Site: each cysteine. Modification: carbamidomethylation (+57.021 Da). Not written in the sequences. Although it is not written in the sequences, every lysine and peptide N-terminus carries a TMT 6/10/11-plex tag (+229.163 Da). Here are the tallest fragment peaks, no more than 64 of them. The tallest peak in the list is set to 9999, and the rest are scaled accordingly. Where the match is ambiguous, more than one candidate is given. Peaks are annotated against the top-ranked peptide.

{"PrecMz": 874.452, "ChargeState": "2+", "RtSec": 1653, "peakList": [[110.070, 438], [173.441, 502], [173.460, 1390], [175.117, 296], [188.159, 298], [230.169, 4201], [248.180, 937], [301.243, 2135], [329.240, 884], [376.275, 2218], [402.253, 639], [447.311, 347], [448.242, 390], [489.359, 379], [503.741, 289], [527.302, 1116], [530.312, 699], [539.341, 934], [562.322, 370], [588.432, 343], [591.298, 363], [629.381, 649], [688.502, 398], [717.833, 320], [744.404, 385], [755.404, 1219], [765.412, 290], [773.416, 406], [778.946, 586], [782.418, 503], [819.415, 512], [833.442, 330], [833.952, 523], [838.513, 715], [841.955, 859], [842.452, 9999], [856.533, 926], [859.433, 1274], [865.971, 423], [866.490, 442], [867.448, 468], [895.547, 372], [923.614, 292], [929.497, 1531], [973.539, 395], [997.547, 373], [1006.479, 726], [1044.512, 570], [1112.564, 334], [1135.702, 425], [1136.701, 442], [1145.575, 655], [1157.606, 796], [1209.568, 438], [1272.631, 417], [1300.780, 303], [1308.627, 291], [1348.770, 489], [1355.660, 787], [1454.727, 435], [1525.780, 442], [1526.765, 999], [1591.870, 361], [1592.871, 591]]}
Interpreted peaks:
ion	m/z
y1+ +K	376.275
y2+ +Y	539.341
y4+ +NE	782.418
y5+ +F	929.497
y6+ +D	1044.512
y7+ +I	1157.606
y8+ +D	1272.631
b1+ +V	329.240
b3+ +M(ox)D	591.298
b5+ +ID	819.415
b8+ +FNE	1209.568
b3-CH4SO+	527.302
b8-CH4SO+	1145.575
b9-CH4SO+	1308.627
a1+	301.243
precursor-CH4SO++	842.452
intact tag	230.169
Best hit: VM(ox)DIDFNEYK
Certainty: confident, 99%
Mods: oxidation on M2
Molecular formula: C73[13C]8H124N14[15N]2O24S
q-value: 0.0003
Order not shown by the fragments: N7-E8

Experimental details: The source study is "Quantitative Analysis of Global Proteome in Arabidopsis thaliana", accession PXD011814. Taxonomy: Arabidopsis thaliana. Recorded for this sample: material: seedling. Proteins were digested with trypsin. Setup: Q Exactive, HCD.